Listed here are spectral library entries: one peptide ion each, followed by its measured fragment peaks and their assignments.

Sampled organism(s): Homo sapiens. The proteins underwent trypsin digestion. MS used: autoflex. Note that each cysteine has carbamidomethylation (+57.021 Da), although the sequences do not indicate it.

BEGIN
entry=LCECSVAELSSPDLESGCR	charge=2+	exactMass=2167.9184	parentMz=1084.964
Mz 1392.164 Int 16.2 / Mz 1273.594 Int 13.0 / Mz 1240.514 Int 16.4 / Mz 1224.579 Int 17.3 / Mz 1221.570 Int 28.2 / Mz 1220.547 Int 16.7 = y11+ / Mz 1218.492 Int 18.6 = b11-H2O+ / Mz 1109.491 Int 16.2 / Mz 1108.471 Int 46.1 / Mz 1107.472 Int 21.6 = y10+
Mz 1067.976 Int 13.9 / Mz 1066.950 Int 19.1 / Mz 1064.463 Int 19.1 / Mz 1062.472 Int 13.9 / Mz 1062.448 Int 21.7 = b9+ / Mz 1021.463 Int 35.7 / Mz 1021.438 Int 40.5 = y9+ M+1 / Mz 1020.440 Int 37.5 = y9+ / Mz 1014.004 Int 18.8 / Mz 973.917 Int 21.2
Mz 949.368 Int 22.3 = b8+ / Mz 949.353 Int 22.5 / Mz 937.892 Int 17.5 / Mz 933.404 Int 100.0 = y8+ / Mz 922.394 Int 16.0 / Mz 909.355 Int 16.0 / Mz 885.385 Int 22.7 / Mz 881.353 Int 23.4 / Mz 840.413 Int 16.7 / Mz 840.358 Int 13.0
Mz 836.352 Int 20.1 = y7+ / Mz 823.308 Int 21.7 / Mz 820.328 Int 57.4 = b7+ / Mz 806.385 Int 18.8 / Mz 802.322 Int 25.5 = b7-H2O+ / Mz 802.309 Int 13.8 / Mz 775.382 Int 17.5 / Mz 774.425 Int 16.2 / Mz 768.264 Int 19.3 / Mz 751.274 Int 13.6
Mz 749.297 Int 41.1 = b6+ / Mz 731.289 Int 22.7 = b6-H2O+ / Mz 731.274 Int 23.2 / Mz 722.302 Int 15.2 / Mz 721.331 Int 23.0 = y6+ / Mz 703.293 Int 14.1 / Mz 679.265 Int 24.2 / Mz 659.291 Int 15.8 / Mz 658.849 Int 21.7 / Mz 594.261 Int 15.8
Mz 584.281 Int 28.6 / Mz 563.196 Int 13.2 = b4+ / Mz 551.286 Int 14.3 / Mz 536.196 Int 36.6 / Mz 515.238 Int 21.0 / Mz 500.177 Int 15.6 / Mz 481.201 Int 14.9 / Mz 476.183 Int 32.5 / Mz 464.196 Int 25.5 / Mz 392.166 Int 21.4 = y3+
Mz 387.183 Int 16.5 = internal SVAE / Mz 357.176 Int 16.4 / Mz 274.119 Int 27.9 = b2+ / Mz 183.112 Int 18.0
END
Match probability: 99%

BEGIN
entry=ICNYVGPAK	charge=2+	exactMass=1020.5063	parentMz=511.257
Mz 1152.589 Int 5.0 / Mz 954.472 Int 6.0 / Mz 935.484 Int 5.0 / Mz 919.397 Int 5.9 / Mz 908.426 Int 100.0 = y8+ / Mz 894.526 Int 5.6 / Mz 891.396 Int 9.3 = y8-NH3+ / Mz 864.447 Int 6.9 / Mz 858.414 Int 14.8 / Mz 792.384 Int 5.2
Mz 767.426 Int 5.3 / Mz 766.380 Int 9.5 / Mz 760.388 Int 9.0 / Mz 759.361 Int 7.2 / Mz 751.363 Int 7.5 / Mz 748.396 Int 98.6 = y7+ / Mz 731.371 Int 20.6 = y7-NH3+ / Mz 730.312 Int 5.2 / Mz 725.288 Int 5.7 / Mz 722.331 Int 6.8
Mz 721.352 Int 6.0 / Mz 691.293 Int 5.3 / Mz 673.281 Int 6.9 / Mz 672.347 Int 5.0 / Mz 669.849 Int 4.7 / Mz 667.409 Int 5.6 / Mz 664.334 Int 9.9 / Mz 664.283 Int 5.0 / Mz 661.288 Int 6.7 / Mz 653.820 Int 5.7
Mz 645.317 Int 5.9 / Mz 634.353 Int 35.5 = y6+ / Mz 629.324 Int 5.1 / Mz 590.287 Int 6.0 / Mz 577.259 Int 4.7 / Mz 567.245 Int 4.8 / Mz 552.787 Int 4.7 / Mz 548.223 Int 5.1 / Mz 529.271 Int 5.5 / Mz 527.271 Int 7.0
Mz 516.776 Int 5.4 / Mz 512.967 Int 4.9 / Mz 503.743 Int 4.7 / Mz 501.266 Int 9.1 / Mz 493.737 Int 4.6 / Mz 492.180 Int 5.3 / Mz 481.279 Int 9.3 / Mz 479.258 Int 6.7 / Mz 471.291 Int 41.8 = y5+ / Mz 454.714 Int 6.9 = y8++
Mz 439.248 Int 7.2 / Mz 438.232 Int 6.4 / Mz 438.142 Int 18.2 = internal CNY / Mz 388.164 Int 7.9 = b3+ / Mz 372.221 Int 55.6 = y4+ / Mz 354.210 Int 7.8 = y4-H2O+ / Mz 343.169 Int 4.8 / Mz 331.195 Int 11.1 / Mz 315.202 Int 16.0 = y3+ / Mz 275.078 Int 6.5 = internal CN
Mz 274.119 Int 9.9 = b2+ / Mz 266.150 Int 5.6 / Mz 246.124 Int 8.3 = a2+ / Mz 240.132 Int 4.7
END
Match probability: 99%

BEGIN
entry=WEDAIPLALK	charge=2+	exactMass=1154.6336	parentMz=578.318
Mz 1041.513 Int 7.6 / Mz 1027.604 Int 4.9 / Mz 1024.560 Int 6.4 / Mz 1007.542 Int 11.4 / Mz 992.497 Int 5.8 / Mz 970.482 Int 27.4 / Mz 969.559 Int 71.7 = y9+ / Mz 969.484 Int 6.3 / Mz 951.544 Int 9.4 = y9-H2O+ / Mz 942.463 Int 4.8
Mz 848.449 Int 12.6 / Mz 840.516 Int 93.9 = y8+ / Mz 792.077 Int 5.9 / Mz 775.351 Int 5.0 / Mz 762.424 Int 5.0 / Mz 752.409 Int 7.3 / Mz 751.422 Int 13.7 / Mz 738.346 Int 7.1 / Mz 725.491 Int 41.7 = y7+ / Mz 713.324 Int 4.8
Mz 695.315 Int 7.3 / Mz 694.407 Int 13.8 / Mz 685.186 Int 5.4 / Mz 677.309 Int 5.7 / Mz 668.143 Int 6.7 / Mz 655.450 Int 6.5 / Mz 654.459 Int 22.1 = y6+ / Mz 650.268 Int 5.4 / Mz 643.323 Int 5.6 / Mz 638.331 Int 22.6
Mz 637.327 Int 8.2 / Mz 610.231 Int 6.6 / Mz 603.263 Int 11.8 / Mz 599.251 Int 8.4 / Mz 598.244 Int 5.2 / Mz 582.334 Int 4.8 / Mz 572.628 Int 5.9 / Mz 571.263 Int 4.9 / Mz 570.030 Int 5.4 / Mz 569.808 Int 41.8 = parent-NH3++
Mz 568.803 Int 6.0 / Mz 554.275 Int 5.3 / Mz 541.370 Int 100.0 = y5+ / Mz 524.306 Int 5.6 / Mz 519.286 Int 5.1 / Mz 513.213 Int 4.7 / Mz 502.194 Int 10.2 = b4+ / Mz 488.287 Int 5.8 / Mz 485.160 Int 5.7 / Mz 480.356 Int 8.2
Mz 431.158 Int 6.5 = b3+ / Mz 427.233 Int 6.0 / Mz 418.693 Int 5.2 / Mz 414.128 Int 17.5 / Mz 412.147 Int 7.1 / Mz 396.121 Int 7.1 / Mz 395.224 Int 6.6 / Mz 368.281 Int 5.5 / Mz 321.155 Int 5.0 / Mz 316.127 Int 8.0 = b2+
Mz 288.130 Int 14.8 = a2+ / Mz 282.180 Int 11.0 = internal AIP / Mz 261.199 Int 6.2 / Mz 216.102 Int 6.4
END
Match probability: 99%